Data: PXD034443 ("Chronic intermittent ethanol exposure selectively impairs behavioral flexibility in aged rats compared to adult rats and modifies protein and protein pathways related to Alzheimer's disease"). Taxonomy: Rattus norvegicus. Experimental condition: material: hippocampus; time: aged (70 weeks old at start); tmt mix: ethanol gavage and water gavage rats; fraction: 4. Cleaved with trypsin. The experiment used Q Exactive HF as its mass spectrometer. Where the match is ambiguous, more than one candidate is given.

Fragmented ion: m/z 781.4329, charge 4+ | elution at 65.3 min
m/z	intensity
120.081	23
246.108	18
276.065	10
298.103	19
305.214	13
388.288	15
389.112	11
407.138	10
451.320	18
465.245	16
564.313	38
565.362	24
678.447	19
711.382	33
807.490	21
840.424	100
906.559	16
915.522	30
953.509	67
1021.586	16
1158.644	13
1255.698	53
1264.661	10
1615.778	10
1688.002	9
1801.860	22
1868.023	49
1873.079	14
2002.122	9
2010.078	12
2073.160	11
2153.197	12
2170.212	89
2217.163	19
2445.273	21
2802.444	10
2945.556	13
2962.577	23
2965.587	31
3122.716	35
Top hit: [TMTpro]-C[Carbamidomethyl]VFELPAENAK[TMTpro]PHDVEINK[TMTpro] - high
Calculated monoisotopic mass: 3121.7052 Da
Precursor mass error: -0.9 ppm
Cleavages seen: 17 of 18
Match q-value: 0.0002
Protein match: Vesicle-associated membrane protein-associated protein B (Vapb, Q9Z269)
Species: Rattus norvegicus
Observed mass: 3121.702 Da
Order taken from the database: N9-A10
Fragment annotation: {"y1": 451.320, "y2": 565.362, "y3": 678.447, "y4": 807.490, "y5": 906.559, "y6": 1021.586, "y7": 1158.644, "y8": 1255.698, "y9": 1688.002, "y11": 1873.079, "y12": 2002.122, "y13": 2073.160, "y14": 2170.212, "b1": 465.245, "b2": 564.313, "b3": 711.382, "b4": 840.424, "b5": 953.509, "b11": 1868.023, "b14": 2217.163, "b16": 2445.273, "y14-NH3": 2153.197, "precursor": 3122.716, "internal PAENAK[TMTpro]": 915.522, "imm F": 120.081, "cleaved tag": 305.214}